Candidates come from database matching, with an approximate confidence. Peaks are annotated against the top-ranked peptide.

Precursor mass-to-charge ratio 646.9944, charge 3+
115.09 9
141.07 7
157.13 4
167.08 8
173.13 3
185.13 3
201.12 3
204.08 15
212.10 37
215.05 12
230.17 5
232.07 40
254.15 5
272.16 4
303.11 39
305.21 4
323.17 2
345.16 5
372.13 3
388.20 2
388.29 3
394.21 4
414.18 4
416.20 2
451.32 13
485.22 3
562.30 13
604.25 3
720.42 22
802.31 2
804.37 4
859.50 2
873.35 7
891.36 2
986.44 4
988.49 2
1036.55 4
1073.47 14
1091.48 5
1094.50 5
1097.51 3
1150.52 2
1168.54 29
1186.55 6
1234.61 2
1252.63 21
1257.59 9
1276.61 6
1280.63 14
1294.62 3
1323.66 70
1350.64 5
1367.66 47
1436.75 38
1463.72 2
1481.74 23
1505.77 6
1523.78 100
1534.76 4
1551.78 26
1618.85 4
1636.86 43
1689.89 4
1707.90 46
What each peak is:
| m/z | ion |
|---|---|
| 451.32 | y1 |
| 720.42 | y4 |
| 1036.55 | y6 |
| 562.30 | y7²⁺ |
| 1252.63 | y8 |
| 1323.66 | y9 |
| 1436.75 | y10 |
| 1523.78 | y11 |
| 1636.86 | y12 |
| 1707.90 | y13 |
| 232.07 | b2 |
| 303.11 | b3 |
| 416.20 | b4 |
| 859.50 | y5-NH3 |
| 1234.61 | y8-H2O |
| 1505.77 | y11-H2O |
| 1618.85 | y12-H2O |
| 1689.89 | y13-H2O |
| 485.22 | b5-H2O |
| 204.08 | a2 |
| 388.20 | a4 |
| 157.13 | internal AL-CO |
| 173.13 | internal LS-CO |
| 185.13 | internal AL |
| 201.12 | internal LS |
| 254.15 | internal ALS-H2O |
| 272.16 | internal ALS |
| 345.16 | internal C(cam)AL |
| 305.21 | cleaved tag |
Top candidate: AC(cam)ALSIAESC(cam)RPGDK(tmtpro)
Estimated confidence: 0.99
Chemical formula: C73[13C]7H136N22[15N]2O27S2 | Calculated monoisotopic mass: 1937.9624 Da | Precursor error: -0.5 ppm | Share of listed intensity explained: 62% | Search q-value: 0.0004 | Protein's organism: Rattus norvegicus | Measured neutral mass: 1937.961 Da

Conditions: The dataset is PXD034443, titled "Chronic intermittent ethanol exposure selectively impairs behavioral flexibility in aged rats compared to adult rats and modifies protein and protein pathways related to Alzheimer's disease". The biological material was derived from Rattus norvegicus. Experimental condition: material: hippocampus; time: young adult (8 weeks old at start); tmt mix: ethanol gavage and water gavage rats; fraction: 16. The peptides result from digestion with trypsin. The instrument used was Q Exactive HF.